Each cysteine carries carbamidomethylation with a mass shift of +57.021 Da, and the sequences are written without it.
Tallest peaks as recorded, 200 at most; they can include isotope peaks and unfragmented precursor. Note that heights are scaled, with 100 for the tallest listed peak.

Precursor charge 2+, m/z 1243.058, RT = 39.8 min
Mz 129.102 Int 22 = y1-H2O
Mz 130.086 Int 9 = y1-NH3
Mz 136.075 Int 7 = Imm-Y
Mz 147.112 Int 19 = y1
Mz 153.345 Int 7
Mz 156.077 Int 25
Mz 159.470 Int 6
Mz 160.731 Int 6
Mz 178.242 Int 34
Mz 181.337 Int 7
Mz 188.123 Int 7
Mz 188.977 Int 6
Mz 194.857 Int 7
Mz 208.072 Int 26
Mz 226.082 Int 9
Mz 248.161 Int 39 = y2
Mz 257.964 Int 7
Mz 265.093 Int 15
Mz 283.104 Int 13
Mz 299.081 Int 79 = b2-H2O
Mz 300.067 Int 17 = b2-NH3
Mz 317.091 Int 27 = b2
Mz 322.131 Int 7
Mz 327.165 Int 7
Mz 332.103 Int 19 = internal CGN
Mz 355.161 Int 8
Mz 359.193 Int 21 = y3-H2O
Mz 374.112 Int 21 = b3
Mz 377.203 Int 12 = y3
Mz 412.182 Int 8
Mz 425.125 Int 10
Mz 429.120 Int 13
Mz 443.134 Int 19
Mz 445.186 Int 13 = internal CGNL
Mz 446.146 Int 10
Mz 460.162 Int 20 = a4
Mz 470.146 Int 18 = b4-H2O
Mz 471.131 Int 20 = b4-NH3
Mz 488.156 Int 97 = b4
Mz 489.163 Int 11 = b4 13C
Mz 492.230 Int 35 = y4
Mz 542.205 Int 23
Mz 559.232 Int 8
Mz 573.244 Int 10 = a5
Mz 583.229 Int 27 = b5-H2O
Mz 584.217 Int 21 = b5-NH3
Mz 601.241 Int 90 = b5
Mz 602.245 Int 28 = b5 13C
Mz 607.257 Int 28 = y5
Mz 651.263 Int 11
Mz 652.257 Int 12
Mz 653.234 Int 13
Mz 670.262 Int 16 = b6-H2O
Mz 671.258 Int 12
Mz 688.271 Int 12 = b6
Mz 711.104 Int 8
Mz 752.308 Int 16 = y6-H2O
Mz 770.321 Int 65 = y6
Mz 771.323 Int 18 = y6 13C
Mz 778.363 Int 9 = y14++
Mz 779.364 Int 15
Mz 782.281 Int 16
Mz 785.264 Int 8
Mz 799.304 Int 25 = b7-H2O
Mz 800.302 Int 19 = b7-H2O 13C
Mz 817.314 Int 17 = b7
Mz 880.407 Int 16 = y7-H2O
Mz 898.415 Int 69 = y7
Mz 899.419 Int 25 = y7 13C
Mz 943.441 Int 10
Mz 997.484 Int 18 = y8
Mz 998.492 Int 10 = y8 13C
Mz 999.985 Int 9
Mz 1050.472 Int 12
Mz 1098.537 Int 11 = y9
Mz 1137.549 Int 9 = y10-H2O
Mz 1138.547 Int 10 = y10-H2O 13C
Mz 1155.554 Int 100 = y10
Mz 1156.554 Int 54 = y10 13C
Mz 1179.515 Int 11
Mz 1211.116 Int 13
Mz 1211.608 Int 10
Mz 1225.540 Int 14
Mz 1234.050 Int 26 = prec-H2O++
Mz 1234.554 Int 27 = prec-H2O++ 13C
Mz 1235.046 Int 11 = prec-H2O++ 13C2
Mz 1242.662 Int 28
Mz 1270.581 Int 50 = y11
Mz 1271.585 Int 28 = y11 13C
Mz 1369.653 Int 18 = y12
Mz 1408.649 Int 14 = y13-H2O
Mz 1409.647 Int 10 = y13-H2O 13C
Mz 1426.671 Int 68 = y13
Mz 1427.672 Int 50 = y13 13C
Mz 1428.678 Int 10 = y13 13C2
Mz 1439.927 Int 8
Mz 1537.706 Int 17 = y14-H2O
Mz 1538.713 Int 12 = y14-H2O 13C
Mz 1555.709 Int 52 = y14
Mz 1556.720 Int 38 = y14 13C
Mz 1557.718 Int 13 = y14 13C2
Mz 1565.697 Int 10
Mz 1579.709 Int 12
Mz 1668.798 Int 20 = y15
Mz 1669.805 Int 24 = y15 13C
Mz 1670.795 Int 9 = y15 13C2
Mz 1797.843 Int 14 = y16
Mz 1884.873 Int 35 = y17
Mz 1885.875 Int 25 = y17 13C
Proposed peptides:
1. (+42.01)-NCGNLSEIEGVDGTVKYDDETK - 90%
Matched intensity: 78%
Bond coverage: 20 of 21
Precursor neutral mass: 2484.101 Da

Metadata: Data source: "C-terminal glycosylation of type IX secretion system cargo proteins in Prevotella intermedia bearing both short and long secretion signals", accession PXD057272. The biological source of the sample is Prevotella intermedia ATCC 25611 = DSM 20706. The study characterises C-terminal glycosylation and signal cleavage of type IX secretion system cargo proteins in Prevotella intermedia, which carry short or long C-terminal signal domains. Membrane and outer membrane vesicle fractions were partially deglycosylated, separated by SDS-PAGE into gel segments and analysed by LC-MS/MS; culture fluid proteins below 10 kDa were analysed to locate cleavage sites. The sample: strain: ATCC 25611; medium: brain-heart infusion and tryptic soy broth with hemin, vitamin K and cysteine; time: 24 h growth. Proteins were cut into peptides with trypsin. Acquired on Orbitrap Fusion Lumos.